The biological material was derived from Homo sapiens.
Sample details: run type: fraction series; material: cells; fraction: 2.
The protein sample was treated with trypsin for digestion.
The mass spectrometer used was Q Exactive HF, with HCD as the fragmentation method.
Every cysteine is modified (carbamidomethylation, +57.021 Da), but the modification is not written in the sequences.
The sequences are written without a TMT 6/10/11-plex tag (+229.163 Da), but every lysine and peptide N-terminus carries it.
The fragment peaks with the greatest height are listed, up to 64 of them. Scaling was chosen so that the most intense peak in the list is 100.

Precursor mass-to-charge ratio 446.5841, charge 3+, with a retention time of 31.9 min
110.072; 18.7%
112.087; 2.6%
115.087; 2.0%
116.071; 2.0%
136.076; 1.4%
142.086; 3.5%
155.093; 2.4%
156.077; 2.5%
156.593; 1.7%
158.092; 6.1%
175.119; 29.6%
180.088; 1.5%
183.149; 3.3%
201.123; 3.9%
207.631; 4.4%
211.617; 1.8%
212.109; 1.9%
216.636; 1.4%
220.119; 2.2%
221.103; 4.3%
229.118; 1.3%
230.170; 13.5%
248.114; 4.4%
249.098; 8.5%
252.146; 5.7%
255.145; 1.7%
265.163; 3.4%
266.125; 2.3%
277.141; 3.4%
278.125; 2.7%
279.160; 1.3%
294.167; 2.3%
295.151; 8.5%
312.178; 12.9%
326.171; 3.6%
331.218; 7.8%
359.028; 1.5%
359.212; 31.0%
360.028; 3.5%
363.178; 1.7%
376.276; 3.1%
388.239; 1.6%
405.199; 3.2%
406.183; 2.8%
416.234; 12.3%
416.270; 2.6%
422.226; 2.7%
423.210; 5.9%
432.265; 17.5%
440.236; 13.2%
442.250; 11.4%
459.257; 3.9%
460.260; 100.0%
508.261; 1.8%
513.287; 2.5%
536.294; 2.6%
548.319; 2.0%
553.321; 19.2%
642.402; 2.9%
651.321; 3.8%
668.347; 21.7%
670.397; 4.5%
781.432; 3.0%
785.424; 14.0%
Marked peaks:
y1+	175.119
y2+	312.178
y2++	156.593
y3+	440.236
y4+	553.321
y5+	668.347
y6+	781.432
b1+	359.212
b2+	460.260
b4+	670.397
b5+	785.424
y1-NH3+	158.092
y2-H2O+	294.167
y2-NH3+	295.151
y3-H2O+	422.226
y3-NH3+	423.210
y3-NH3++	212.109
y4-NH3+	536.294
y5-NH3+	651.321
b2-H2O+	442.250
a1+	331.218
a2+	432.265
a4+	642.402
internal-LD-CO	201.123
internal-LD	229.118
internal-QH	266.125
internal-PLD	326.171
imm. H	110.072
imm. R-NH3	112.087
whole tag	230.170
Best match: ETPLDLQHR (confidence 0.99)
Molecular formula: C55[13C]4H97N16[15N]O18 | Calculated monoisotopic mass: 1336.7302 Da | Precursor error: +0.2 ppm | Bond coverage: 8 of 8 | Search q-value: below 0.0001 | From protein: Chitobiosyldiphosphodolichol beta-mannosyltransferase (ALG1, Q9BT22) | Protein positions: 224-232 | Observed mass: 1336.730 Da | Order not fixed by the main ion series: none